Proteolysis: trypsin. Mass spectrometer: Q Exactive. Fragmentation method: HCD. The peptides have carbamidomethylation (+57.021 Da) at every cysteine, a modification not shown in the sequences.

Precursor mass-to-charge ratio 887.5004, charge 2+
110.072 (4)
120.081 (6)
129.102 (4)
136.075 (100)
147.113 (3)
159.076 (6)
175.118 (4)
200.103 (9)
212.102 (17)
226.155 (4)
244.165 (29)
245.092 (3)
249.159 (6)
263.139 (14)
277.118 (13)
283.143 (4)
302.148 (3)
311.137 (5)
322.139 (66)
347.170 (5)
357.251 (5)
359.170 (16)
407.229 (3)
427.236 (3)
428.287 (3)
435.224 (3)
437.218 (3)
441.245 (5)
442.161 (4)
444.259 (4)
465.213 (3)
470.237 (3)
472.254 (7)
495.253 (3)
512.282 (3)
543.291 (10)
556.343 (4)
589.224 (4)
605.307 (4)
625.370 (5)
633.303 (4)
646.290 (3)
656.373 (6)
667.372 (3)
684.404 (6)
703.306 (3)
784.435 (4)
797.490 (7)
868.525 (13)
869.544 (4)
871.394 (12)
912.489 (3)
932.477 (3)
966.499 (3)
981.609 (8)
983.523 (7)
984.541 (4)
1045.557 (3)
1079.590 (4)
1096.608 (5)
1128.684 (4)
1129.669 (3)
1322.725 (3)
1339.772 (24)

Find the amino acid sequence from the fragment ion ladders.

The precursor has m/z 887.5004 and charge 2+, which gives a neutral mass of 1772.986 Da.

y series, C-terminal residue first, counted from water plus a proton (19.018):
y1 147.113: +128.095 = K
y2 244.165: +97.052 = P
y3 357.251: +113.086 = L/I
y4 428.287: +71.036 = A
y5 556.343: +128.056 = Q
y6 684.404: +128.061 = Q
y7 797.490: +113.086 = L/I
y8 868.525: +71.035 = A
y9 981.609: +113.084 = L/I
y10 1128.684: +147.075 = F
y12 1339.772: +211.088 = a mass that would fit N + P
How far from the last y ion to MH+? 434.22 = a gap, not read here

The b ions, taken from the N-terminus, build up from a proton (1.007):
b2 159.076: +158.069 = a mass that would fit A + S, or G + T
b3 322.139: +163.063 = Y
b4 435.224: +113.085 = L/I

What the steps support is (158.069 Da)YL(211.088 Da)FLALQQALPK; they leave the rest open. L stands for leucine or isoleucine, which have the same mass.

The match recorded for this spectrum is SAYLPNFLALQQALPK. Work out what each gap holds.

SA weighs 158.069, for the gap of 158.069.
PN weighs 211.096, for the gap of 211.088.
Total: 1772.983 Da calculated, 1772.986 Da from the precursor.

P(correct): 0.99
Labelled peaks: 147.11 [y1] | 244.17 [y2] | 357.25 [y3] | 428.29 [y4] | 556.34 [y5] | 684.40 [y6] | 797.49 [y7] | 868.53 [y8] | 981.61 [y9] | 1128.68 [y10] | 1339.77 [y12] | 159.08 [b2] | 322.14 [b3] | 435.22 [b4] | 129.10 [y1-H2O] | 226.16 [y2-H2O] | 667.37 [y6-NH3] | 407.23 [a4] | 200.10 [internal QA] | 212.10 [internal PN] | 359.17 [internal PNF] | 441.25 [internal ALQQ] | 472.25 [internal LPNF] | 543.29 [internal PNFLA] | 656.37 [internal PNFLAL] | 120.08 [F immonium] | 136.08 [Y immonium]